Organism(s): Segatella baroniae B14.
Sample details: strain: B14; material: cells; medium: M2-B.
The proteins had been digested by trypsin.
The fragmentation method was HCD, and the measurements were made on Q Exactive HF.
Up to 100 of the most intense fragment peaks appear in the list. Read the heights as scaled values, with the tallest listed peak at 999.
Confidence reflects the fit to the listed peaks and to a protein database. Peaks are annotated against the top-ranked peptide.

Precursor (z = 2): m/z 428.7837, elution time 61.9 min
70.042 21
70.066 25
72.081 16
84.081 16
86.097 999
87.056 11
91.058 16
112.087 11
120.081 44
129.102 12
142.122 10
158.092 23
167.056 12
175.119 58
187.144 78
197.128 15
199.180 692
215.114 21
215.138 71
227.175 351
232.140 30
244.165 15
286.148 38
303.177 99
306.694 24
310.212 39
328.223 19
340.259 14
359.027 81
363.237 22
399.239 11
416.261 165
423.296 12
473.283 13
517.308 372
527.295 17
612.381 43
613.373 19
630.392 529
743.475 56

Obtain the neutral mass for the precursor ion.
855.553 Da, obtained as 2 × (m/z − 1.00728).

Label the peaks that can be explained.
mz,ion
86.097,immonium L/I
112.087,immonium R-NH3
158.092,y1-NH3
175.119,y1
187.144,internal LT-CO
197.128,internal LT-H2O
199.180,a2
215.114,y2-NH3
215.138,internal LT
227.175,b2
232.140,y2
286.148,y3-NH3
303.177,y3
306.694,y6-H2O^2+
310.212,internal LLT-H2O
328.223,internal LLT
340.259,b3
363.237,y7-H2O^2+
416.261,y4
423.296,b4-H2O
517.308,y5
612.381,y6-H2O
630.392,y6
743.475,y7

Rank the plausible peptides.
1. LLLTLAGR - 99%